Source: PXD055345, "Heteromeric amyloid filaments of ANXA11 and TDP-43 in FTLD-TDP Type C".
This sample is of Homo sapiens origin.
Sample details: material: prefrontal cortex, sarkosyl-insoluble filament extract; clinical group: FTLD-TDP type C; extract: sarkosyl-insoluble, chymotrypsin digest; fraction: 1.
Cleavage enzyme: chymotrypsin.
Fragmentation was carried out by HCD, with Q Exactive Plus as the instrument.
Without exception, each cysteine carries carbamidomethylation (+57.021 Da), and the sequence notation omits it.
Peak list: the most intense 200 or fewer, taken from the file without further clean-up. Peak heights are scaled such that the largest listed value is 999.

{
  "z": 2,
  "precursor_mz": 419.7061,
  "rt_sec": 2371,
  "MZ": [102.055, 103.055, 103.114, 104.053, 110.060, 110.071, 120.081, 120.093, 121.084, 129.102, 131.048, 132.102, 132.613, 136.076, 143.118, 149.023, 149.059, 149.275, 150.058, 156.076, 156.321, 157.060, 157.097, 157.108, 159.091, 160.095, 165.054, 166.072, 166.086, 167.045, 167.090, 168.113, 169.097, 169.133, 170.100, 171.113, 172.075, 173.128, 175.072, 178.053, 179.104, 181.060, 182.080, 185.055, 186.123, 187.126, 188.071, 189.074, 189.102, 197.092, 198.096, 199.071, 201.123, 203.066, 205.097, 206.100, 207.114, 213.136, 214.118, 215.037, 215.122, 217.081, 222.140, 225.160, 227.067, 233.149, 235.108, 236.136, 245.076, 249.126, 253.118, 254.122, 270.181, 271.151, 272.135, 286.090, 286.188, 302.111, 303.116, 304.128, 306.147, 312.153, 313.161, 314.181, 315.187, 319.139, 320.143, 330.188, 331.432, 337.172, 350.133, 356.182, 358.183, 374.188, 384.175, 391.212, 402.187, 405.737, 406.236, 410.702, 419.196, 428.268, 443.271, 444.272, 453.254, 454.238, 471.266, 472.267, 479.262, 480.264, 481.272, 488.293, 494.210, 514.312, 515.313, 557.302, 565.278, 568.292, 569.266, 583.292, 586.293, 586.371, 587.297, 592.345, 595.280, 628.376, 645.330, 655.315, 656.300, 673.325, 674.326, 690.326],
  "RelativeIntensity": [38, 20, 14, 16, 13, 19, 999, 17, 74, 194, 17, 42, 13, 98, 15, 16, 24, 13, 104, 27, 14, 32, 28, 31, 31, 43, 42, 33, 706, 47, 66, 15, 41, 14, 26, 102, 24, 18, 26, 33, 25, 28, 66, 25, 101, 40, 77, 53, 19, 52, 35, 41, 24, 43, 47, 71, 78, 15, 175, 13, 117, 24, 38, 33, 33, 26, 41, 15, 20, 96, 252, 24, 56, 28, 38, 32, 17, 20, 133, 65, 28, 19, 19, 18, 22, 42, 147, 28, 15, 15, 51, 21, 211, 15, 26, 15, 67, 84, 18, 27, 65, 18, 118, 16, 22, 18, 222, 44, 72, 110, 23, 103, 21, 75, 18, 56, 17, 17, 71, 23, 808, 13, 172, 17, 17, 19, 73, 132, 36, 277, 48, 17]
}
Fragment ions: y1 166.086 | y2 253.118 | b2 271.151 | b3 358.183 | b4 471.266 | b4 2+ 236.136 | b5 586.293 | b6 673.325 | y2-H2O 235.108 | y3-H2O 350.133 | b4-H2O 453.254 | b4-NH3 454.238 | b5-NH3 569.266 | b6-H2O 655.315 | b6-NH3 656.300 | a3 330.188 | a4 443.271 | a6 645.330 | precursor-H2O 2+ 410.702 | int(SL-CO) 173.128 | int(DS-CO) 175.072 | int(DS-H2O) 185.055 | int(SL) 201.123 | int(DS) 203.066 | imm. F 120.081 | imm. F isotope 121.084 | y1 isotope 167.090 | y2 isotope 254.122 | a4 isotope 444.272 | b4 isotope 472.267 | b5 isotope 587.297 | b6 isotope 674.326
Assignment: RNSLDSF
Estimated confidence: 0.99
PTMs: none; Molecular formula: C35H55N11O13; Theoretical neutral mass: 837.3981 Da; Explained intensity: 53%; Backbone bonds with an ion: 5 of 6; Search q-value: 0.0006; Protein match: DBIRD complex subunit ZNF326 (ZNF326, Q5BKZ1); Residues: 116-122; Protein's organism: Homo sapiens; Observed mass: 837.398 Da